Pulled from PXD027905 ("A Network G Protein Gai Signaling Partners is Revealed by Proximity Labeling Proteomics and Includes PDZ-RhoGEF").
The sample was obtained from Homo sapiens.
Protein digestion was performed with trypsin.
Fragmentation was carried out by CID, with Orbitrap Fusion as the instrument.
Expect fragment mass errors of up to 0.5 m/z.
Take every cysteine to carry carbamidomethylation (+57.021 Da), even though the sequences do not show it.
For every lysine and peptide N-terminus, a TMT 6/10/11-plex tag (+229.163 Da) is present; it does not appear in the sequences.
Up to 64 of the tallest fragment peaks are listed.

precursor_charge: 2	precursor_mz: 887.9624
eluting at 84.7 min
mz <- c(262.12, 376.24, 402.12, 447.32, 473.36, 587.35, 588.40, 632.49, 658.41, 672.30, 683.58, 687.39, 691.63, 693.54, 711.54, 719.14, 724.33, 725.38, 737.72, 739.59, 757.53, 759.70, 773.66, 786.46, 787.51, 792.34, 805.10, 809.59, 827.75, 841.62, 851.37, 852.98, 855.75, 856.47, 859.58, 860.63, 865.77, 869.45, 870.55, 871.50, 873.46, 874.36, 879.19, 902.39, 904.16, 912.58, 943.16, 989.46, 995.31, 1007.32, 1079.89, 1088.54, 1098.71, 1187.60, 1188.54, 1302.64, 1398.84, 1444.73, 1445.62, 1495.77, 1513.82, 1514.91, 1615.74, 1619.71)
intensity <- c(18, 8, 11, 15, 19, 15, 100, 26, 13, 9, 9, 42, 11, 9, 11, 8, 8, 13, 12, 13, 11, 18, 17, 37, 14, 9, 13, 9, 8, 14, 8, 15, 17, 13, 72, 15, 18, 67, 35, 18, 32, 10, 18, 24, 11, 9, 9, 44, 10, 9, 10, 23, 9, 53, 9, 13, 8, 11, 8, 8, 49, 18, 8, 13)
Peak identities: y2 = 262.12, y9 = 902.39, y10 = 989.46, y11 = 1088.54, y12 = 1187.60, y13 = 1302.64, y15 = 1444.73, b2 = 402.12, b3 = 473.36, b4 = 588.40, b5 = 687.39, b6 = 786.46, b7 = 873.46, b10 = 1098.71, b13 = 1398.84, b14 = 1513.82, b7-NH3 = 856.47, b14-H2O = 1495.77, precursor-H2O²⁺ = 879.19, b6 M+1 = 787.51, b7 M+1 = 874.36, y12 M+1 = 1188.54, y15 M+1 = 1445.62, b14 M+1 = 1514.91
Possible peptides: {"TAADVVSPGANSVDSR": "very strong"}
Share of listed intensity explained: 49%
Backbone bonds with an ion: 10 of 15
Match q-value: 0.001
Protein: OTU domain-containing protein 4 (OTUD4, Q01804)
Position in protein: 1000-1015
Taxon: Homo sapiens